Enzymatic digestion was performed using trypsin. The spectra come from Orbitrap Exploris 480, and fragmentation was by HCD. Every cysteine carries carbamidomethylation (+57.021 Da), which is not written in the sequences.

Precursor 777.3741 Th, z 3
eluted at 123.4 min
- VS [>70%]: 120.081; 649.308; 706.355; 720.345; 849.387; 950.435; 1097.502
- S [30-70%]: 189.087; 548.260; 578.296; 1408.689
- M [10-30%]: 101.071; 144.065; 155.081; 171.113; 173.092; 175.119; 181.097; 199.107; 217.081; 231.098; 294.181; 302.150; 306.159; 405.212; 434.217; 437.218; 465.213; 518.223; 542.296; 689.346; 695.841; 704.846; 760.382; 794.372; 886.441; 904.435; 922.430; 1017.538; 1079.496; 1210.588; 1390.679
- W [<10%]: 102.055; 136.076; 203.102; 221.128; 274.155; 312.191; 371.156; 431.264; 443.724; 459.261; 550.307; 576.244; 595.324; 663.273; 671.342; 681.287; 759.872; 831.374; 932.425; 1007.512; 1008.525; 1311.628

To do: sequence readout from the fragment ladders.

Precursor m/z 777.3741 at 3+ works out to 2329.100 Da neutral mass.

y series from the C-terminal end, starting value H2O + H+ (19.018):
y1 175.119: +156.101 = R
y2 306.159: +131.040 = M
y3 434.217: +128.058 = Q
y4 548.260: +114.043 = N
y5 649.308: +101.048 = T
y6 720.345: +71.037 = A
y7 849.387: +129.042 = E
y8 950.435: +101.048 = T
y9 1097.502: +147.067 = F
y10 1210.588: +113.086 = L/I
y11 1311.628: +101.040 = T
y12 1408.689: +97.061 = P
Mass difference, last y ion to MH+: 921.42 = a stretch of undetermined residues

With a proton (1.007) as the starting point, the b ladder from the N-terminus reads:
b2 217.081: +216.074 = maybe D + T, or E + S; order not shown
b4 371.156: +154.075 = maybe G + P; order not shown
b5 518.223: +147.067 = F
b6 681.287: +163.064 = Y
b7 794.372: +113.085 = L/I
b8 922.430: +128.058 = Q

What the steps support is [216.074 Da][154.075 Da]FYLQPTLFTEATNQMR; they leave the rest open. Each L may be isoleucine.

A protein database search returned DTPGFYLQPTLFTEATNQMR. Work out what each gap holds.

Gap 216.074 -> DT (216.075)
Gap 154.075 -> PG (154.074)
The peptide's calculated mass is 2329.105 Da.

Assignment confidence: confident, 99%
Ions assigned:
- y1, 175.12
- y2, 306.16
- y3, 434.22
- y4, 548.26
- y5, 649.31
- y6, 720.35
- y7, 849.39
- y8, 950.44
- y9, 1097.50
- y10, 1210.59
- y11, 1311.63
- y12, 1408.69
- y12²⁺, 704.85
- b2, 217.08
- b4, 371.16
- b5, 518.22
- b6, 681.29
- b7, 794.37
- b8, 922.43
- y7-H2O, 831.37
- y8-H2O, 932.43
- y9-H2O, 1079.50
- y12-H2O, 1390.68
- y12-H2O²⁺, 695.84
- y13-H2O²⁺, 759.87
- b6-H2O, 663.27
- a2, 189.09
- int. PG, 155.08
- int. TP-CO, 171.11
- int. AT, 173.09
- int. TP-H2O, 181.10
- int. TP, 199.11
- int. TE-CO, 203.10
- int. TE, 231.10
- int. PTL-H2O, 294.18
- int. PGF, 302.15
- int. PTL, 312.19
- int. YLQ, 405.21
- int. PTLF, 459.26
- int. PGFY, 465.21
- int. PGFYL, 578.30
- int. PTLFTE, 689.35
- int. PGFYLQ, 706.36
- imm Q, 101.07
- imm E, 102.06
- imm F, 120.08
- imm Y, 136.08